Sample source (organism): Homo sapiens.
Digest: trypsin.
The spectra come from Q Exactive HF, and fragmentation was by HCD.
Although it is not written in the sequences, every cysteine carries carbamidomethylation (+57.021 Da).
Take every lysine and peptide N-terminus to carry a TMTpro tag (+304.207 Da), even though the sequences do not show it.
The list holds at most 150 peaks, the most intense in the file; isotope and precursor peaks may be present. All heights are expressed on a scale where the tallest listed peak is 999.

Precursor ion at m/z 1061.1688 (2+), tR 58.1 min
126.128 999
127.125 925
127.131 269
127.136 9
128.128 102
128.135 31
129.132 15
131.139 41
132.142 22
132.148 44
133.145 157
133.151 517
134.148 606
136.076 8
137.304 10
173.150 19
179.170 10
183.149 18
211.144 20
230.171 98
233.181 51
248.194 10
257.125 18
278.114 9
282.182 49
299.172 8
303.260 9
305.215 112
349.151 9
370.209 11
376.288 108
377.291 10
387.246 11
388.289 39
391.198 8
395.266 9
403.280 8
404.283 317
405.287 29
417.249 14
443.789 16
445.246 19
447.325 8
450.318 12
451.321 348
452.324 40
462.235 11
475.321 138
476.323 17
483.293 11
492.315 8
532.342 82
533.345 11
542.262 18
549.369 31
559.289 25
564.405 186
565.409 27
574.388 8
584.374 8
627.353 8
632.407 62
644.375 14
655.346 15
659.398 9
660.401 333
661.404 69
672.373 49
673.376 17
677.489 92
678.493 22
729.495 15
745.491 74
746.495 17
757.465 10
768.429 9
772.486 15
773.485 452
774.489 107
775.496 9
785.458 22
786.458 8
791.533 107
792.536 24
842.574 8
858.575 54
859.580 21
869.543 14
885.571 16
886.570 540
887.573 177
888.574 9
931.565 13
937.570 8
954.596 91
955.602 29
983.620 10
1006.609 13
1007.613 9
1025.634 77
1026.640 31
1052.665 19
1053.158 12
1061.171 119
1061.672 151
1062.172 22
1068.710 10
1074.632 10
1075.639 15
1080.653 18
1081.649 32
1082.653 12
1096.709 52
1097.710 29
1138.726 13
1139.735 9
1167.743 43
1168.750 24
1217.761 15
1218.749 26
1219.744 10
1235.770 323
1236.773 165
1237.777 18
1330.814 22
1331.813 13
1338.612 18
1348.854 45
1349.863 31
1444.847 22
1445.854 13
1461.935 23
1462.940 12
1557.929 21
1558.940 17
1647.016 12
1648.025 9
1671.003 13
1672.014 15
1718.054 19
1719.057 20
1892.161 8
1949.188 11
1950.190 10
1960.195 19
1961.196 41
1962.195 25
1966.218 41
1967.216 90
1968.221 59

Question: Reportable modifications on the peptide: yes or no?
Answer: None to report.

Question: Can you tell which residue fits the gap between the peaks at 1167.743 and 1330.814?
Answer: Difference 163.071, in line with tyrosine (Y) (residue mass 163.063).

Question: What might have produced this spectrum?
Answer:
#1 VAGQLLPLAYNLLK: secure

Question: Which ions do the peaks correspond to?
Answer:
126.128  reporter
127.125  reporter
127.131  reporter
127.136  reporter
128.128  reporter
128.135  reporter
129.132  reporter
131.139  reporter
132.142  reporter
132.148  reporter
133.145  reporter
133.151  reporter
134.148  reporter
136.076  immonium Y
183.149  LP-CO internal
211.144  LP internal
257.125  AGQ internal
278.114  YN internal
282.182  PLA internal
299.172  GQL internal
305.215  intact tag
349.151  AYN internal
370.209  AGQL internal
376.288  a1
377.291  a1 isotope
391.198  YNL internal
395.266  LPLA internal
404.283  b1
405.287  b1 isotope
445.246  PLAY internal
447.325  a2
451.321  y1
452.324  y1 isotope
462.235  LAYN internal
475.321  b2
476.323  b2 isotope
532.342  b3
533.345  b3 isotope
559.289  PLAYN internal
564.405  y2
565.409  y2 isotope
632.407  a4
660.401  b4
661.404  b4 isotope
672.373  PLAYNL internal
673.376  PLAYNL internal isotope
677.489  y3
678.493  y3 isotope
745.491  a5
746.495  a5 isotope
773.485  b5
774.489  b5 isotope
775.496  b5 2nd isotope
791.533  y4
792.536  y4 isotope
858.575  a6
859.580  a6 isotope
869.543  b6-NH3
886.570  b6
887.573  b6 isotope
888.574  b6 2nd isotope
937.570  y5-NH3
954.596  y5
955.602  y5 isotope
983.620  b7
1025.634  y6
1026.640  y6 isotope
1052.665  precursor-NH3++
1053.158  precursor-NH3++ isotope
1061.171  precursor++
1061.672  precursor++ isotope
1062.172  precursor++ 2nd isotope
1068.710  a8
1096.709  b8
1097.710  b8 isotope
1138.726  y7
1139.735  y7 isotope
1167.743  b9
1168.750  b9 isotope
1218.749  y8-NH3
1219.744  y8-NH3 isotope
1235.770  y8
1236.773  y8 isotope
1237.777  y8 2nd isotope
1330.814  b10
1331.813  b10 isotope
1348.854  y9
1349.863  y9 isotope
1444.847  b11
1445.854  b11 isotope
1461.935  y10
1462.940  y10 isotope
1557.929  b12
1558.940  b12 isotope
1647.016  y12
1648.025  y12 isotope
1718.054  y13
1719.057  y13 isotope